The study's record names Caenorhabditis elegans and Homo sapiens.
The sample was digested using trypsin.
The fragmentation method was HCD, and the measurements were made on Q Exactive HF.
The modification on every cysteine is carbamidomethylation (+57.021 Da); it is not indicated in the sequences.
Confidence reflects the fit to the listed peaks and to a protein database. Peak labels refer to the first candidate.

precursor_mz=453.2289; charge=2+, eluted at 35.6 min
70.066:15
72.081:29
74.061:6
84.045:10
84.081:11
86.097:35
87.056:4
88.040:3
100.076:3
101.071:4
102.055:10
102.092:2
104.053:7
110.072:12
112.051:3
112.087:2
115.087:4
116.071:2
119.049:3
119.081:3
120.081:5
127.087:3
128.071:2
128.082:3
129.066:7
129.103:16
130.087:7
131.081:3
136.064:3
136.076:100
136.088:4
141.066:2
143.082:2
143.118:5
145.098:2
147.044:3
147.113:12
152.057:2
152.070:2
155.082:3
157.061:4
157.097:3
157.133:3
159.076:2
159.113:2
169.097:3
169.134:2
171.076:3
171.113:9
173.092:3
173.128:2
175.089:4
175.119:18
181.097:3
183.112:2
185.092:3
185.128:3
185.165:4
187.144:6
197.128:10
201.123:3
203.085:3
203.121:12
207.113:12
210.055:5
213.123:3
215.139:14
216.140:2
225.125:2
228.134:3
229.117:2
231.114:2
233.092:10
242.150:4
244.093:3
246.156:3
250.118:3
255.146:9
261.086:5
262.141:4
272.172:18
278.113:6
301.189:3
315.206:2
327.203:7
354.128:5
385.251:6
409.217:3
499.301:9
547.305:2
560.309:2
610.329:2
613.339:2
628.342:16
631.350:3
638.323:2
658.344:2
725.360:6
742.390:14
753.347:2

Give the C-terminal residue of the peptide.
Arginine, R.

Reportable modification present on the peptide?
None to report.

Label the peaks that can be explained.
175.119 -> y1, 272.172 -> y2, 385.251 -> y3, 499.301 -> y4, 628.342 -> y5, 742.390 -> y6, 278.113 -> b2, 255.146 -> y2-NH3, 610.329 -> y5-H2O, 725.360 -> y6-NH3, 261.086 -> b2-NH3, 250.118 -> a2, 70.066 -> P immonium, 84.045 -> E-H2O immonium, 86.097 -> L/I immonium, 87.056 -> N immonium, 102.055 -> E immonium, 112.087 -> R-NH3 immonium, 136.076 -> Y immonium

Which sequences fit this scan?
YNENLPR
ID confidence: 0.99